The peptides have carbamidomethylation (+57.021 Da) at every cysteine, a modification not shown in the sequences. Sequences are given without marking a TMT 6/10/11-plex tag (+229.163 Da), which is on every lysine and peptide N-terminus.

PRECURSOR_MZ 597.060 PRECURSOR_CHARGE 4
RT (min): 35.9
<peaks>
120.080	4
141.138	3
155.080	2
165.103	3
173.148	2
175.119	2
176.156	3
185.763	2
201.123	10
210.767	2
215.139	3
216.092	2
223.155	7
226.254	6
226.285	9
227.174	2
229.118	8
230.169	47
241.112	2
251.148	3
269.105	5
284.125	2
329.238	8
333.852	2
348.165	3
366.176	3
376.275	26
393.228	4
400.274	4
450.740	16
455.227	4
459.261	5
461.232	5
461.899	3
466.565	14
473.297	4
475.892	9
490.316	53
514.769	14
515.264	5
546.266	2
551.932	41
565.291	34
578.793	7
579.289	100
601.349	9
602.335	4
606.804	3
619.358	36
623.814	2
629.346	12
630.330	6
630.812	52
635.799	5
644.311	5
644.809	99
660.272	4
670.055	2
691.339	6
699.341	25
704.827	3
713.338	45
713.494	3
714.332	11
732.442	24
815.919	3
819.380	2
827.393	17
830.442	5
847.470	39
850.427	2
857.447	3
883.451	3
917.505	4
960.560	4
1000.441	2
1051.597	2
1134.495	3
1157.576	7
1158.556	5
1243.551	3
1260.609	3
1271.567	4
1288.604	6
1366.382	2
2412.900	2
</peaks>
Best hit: VANDRDQEMHIDLENK - near certain, 99%
Mods: only the fixed ones
Calculated mass: 2384.2160 Da
Share of listed intensity explained: 70%
Backbone bonds with an ion: 14 of 15
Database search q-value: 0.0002
From protein: Pre-mRNA-splicing factor CWC22 homolog (CWC22, Q9HCG8)
Location: 800-815
Species: Homo sapiens
Observed mass: 2384.211 Da
Order taken from the database: N3-D4
Labelled peaks: b8++ = 579.289, b9++ = 644.809, y2+ = 490.316, cleaved tag = 230.169, b10++ = 713.338, b12+++ = 551.932, y5+ = 847.470, y3+ = 619.358, y1+ = 376.275, y4+ = 732.442, b12++ = 827.393, b6++ = 450.740, b7++ = 514.769, b4+ = 629.346, internal-ID-CO = 201.123, y3-H2O+ = 601.349, b10+++ = 475.892, internal-ID = 229.118, b1+ = 329.238, b8+ = 1157.576, internal-HI-CO = 223.155, b9+ = 1288.604, y5-NH3+ = 830.442, internal-MH = 269.105, b9-H2O++ = 635.799, y3-NH3+ = 602.335, b2+ = 400.274, b5++ = 393.228, y6+ = 960.560, internal-HID = 366.176, b6-NH3+ = 883.451, b10-NH3++ = 704.827, a9+ = 1260.609, internal-HI = 251.148, internal-MH-CO = 241.112

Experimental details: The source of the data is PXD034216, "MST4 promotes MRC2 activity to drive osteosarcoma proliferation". Sample origin: Homo sapiens. Protease for the digest: trypsin. MS instrument: Orbitrap Fusion | fragmentation: HCD.